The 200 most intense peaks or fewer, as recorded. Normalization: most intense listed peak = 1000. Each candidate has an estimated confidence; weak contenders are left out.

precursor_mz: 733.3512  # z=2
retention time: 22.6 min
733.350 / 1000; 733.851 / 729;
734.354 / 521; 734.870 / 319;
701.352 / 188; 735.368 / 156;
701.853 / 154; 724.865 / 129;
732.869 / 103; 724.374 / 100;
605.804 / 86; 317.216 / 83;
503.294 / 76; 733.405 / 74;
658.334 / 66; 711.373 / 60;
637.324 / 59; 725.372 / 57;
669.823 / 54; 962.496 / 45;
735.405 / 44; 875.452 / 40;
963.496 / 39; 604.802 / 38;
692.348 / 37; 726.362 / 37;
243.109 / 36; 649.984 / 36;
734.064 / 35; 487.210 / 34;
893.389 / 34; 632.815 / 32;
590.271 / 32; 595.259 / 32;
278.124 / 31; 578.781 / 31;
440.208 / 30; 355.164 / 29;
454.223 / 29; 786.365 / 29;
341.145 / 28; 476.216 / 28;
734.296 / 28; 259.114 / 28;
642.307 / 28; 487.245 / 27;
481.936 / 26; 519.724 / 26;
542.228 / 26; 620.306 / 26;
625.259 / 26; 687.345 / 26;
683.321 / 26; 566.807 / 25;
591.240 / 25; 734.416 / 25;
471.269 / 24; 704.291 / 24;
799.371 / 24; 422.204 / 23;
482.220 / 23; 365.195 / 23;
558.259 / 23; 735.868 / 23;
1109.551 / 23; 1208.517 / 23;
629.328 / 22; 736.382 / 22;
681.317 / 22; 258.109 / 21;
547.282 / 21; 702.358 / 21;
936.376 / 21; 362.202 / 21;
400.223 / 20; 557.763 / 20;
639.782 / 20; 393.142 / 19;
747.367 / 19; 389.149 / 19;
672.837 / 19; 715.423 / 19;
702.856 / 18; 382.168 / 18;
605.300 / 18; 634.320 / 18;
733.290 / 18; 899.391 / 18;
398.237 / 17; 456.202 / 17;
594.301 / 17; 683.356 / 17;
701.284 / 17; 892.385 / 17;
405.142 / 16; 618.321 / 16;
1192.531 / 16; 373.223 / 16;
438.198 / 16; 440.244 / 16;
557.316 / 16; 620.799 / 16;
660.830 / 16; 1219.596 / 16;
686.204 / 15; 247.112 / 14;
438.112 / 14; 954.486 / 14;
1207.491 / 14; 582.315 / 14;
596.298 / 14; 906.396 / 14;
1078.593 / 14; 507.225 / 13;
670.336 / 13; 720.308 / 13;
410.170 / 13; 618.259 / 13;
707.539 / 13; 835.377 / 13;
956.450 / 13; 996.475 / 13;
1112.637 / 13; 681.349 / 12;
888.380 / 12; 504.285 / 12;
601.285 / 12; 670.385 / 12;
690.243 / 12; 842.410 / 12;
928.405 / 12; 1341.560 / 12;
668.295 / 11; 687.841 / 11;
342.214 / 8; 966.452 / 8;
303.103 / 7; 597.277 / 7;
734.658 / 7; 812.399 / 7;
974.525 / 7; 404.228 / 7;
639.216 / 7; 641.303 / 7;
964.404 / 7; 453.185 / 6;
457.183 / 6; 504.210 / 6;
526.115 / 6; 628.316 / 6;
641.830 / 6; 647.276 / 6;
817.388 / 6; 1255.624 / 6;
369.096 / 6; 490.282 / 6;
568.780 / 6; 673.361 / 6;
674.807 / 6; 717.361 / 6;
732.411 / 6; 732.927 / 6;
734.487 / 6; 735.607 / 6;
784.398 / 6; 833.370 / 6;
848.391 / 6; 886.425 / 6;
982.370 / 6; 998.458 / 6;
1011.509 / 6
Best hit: GAEM[Oxidation]VSKEDWGLK, probability 90%
Modified residues: oxidation on M4; Formula: C63H100N16O22S; Bond coverage: 8 of 12; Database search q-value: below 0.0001; Protein: Small ribosomal subunit protein bS6 (rpsF, A0A444VSC3); Residues: 34-46; Residues the ladder does not order: G1-E3, G11-K13
Ion assignments: 317.22 -> y(3), 503.29 -> y(4), 618.32 -> y(5), 747.37 -> y(6), 875.45 -> y(7), 962.50 -> y(8), 604.80 -> y(10)^2, 258.11 -> b(3), 405.14 -> b(4), 504.21 -> b(5), 591.24 -> b(6), 848.39 -> b(8), 601.29 -> y(5)-17, 341.15 -> b(4)-64, 476.22 -> a(5), 701.35 -> precursor-64^2, 733.35 -> precursor^2, 605.30 -> y(10)^2 isotope, 701.85 -> precursor-64^2 isotope, 702.36 -> precursor-64^2 2nd isotope, 702.86 -> precursor-64^2 3rd isotope, 733.85 -> precursor^2 isotope, 734.35 -> precursor^2 2nd isotope, 963.50 -> y(8) isotope

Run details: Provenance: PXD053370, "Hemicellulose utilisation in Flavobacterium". The analysed material came from Flavobacterium sp. F52. Conditions of this sample: material: whole cells; medium: minimal A medium with glucose. Proteins were proteolysed with trypsin. The measurements were made on Orbitrap Fusion.